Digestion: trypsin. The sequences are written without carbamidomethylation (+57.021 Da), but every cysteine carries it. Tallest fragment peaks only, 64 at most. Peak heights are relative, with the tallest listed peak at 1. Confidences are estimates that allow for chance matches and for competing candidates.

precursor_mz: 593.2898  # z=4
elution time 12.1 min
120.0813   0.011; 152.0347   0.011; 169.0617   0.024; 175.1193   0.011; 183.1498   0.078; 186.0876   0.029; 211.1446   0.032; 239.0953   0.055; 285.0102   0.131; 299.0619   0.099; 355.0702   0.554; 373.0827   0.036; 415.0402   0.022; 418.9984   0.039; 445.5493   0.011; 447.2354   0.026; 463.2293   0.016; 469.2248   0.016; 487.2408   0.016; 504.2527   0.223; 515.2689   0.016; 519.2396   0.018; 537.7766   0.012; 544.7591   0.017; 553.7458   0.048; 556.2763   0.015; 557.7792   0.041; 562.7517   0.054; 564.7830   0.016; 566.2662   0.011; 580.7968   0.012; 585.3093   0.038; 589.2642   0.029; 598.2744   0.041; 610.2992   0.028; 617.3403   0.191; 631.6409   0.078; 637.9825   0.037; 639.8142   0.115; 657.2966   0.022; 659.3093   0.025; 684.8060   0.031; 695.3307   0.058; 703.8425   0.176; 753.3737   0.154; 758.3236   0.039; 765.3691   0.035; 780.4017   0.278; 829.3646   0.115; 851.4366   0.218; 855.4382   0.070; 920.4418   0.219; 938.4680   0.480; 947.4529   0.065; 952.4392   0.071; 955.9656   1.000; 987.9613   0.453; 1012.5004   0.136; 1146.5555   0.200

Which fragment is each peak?
175.1193 = y1 | 447.2354 = y4 | 504.2527 = y5 | 617.3403 = y6 | 780.4017 = y7 | 851.4366 = y8 | 938.4680 = y9 | 1146.5555 = y11 | 952.4392 = y18 2+ | 987.9613 = y19 2+ | 186.0876 = b2 | 1012.5004 = b10 | 564.7830 = y11-H2O 2+ | 920.4418 = y18-CH4SO 2+ | 955.9656 = y19-CH4SO 2+ | 169.0617 = b2-NH3 | 183.1498 = internal PI-CO | 211.1446 = internal PI

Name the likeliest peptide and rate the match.
1. GQPIAGGM[Oxidation]QRPDAHSAYLGGSQR [very strong]

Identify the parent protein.
Dynamin-like protein, putative (BN1205_058930, B9Q341, Toxoplasma gondii), residues 759 to 781.

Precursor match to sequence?
The calculated value is m/z 593.2896, and the resulting error is +0.3 ppm.